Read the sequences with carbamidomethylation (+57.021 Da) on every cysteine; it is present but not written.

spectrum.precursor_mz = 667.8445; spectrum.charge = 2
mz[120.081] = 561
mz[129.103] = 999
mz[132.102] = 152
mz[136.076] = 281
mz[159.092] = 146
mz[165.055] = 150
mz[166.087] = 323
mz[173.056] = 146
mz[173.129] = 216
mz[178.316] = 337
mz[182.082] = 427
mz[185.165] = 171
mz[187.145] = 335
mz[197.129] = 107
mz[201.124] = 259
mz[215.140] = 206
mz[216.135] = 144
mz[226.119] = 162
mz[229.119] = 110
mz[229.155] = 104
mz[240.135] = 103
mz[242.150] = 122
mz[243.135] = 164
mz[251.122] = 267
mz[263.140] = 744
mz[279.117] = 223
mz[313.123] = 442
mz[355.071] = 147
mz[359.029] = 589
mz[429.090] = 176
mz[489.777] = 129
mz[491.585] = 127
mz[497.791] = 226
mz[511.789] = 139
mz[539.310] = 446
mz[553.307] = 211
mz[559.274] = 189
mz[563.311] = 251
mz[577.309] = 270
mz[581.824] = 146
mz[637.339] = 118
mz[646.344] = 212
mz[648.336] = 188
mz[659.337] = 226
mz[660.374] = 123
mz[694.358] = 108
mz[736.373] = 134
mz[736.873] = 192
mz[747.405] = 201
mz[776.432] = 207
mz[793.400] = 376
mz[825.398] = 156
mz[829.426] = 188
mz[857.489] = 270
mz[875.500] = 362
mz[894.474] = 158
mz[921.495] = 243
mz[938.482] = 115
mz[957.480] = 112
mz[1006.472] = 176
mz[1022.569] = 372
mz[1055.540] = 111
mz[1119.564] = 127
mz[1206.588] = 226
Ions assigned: 182.082 is y1 +Y, 313.123 is y2 +M, 1006.472 is y8, 1119.564 is y9 +L, 1206.588 is y10 +S, 216.135 is b2 +KS, 648.336 is b6, 776.432 is b7 +K, 875.500 is b8 +V, 1022.569 is b9 +F, 511.789 is b9(2+), 577.309 is b10(2+) +M, 857.489 is b8-H2O, 659.337 is prec-NH3(2+), 120.081 is immonium F, 136.076 is immonium Y
Sequence: KSLGFDKVFMY [99%]
Modified residues: none; Elemental formula: C64H95N13O16S; Calculated mass: 1333.6740 Da; Mass error: +0.3 ppm; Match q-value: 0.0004; From protein: Uromodulin (UMOD, P07911); Measured neutral mass: 1333.674 Da

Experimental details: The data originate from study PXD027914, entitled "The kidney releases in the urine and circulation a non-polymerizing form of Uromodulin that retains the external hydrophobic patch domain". The sample was prepared from Homo sapiens. Recorded for this sample: method: Orbitrap Fusion Lumos, chymotrypsin digest, EThcD. Digestion: chymotrypsin. These are HCD spectra.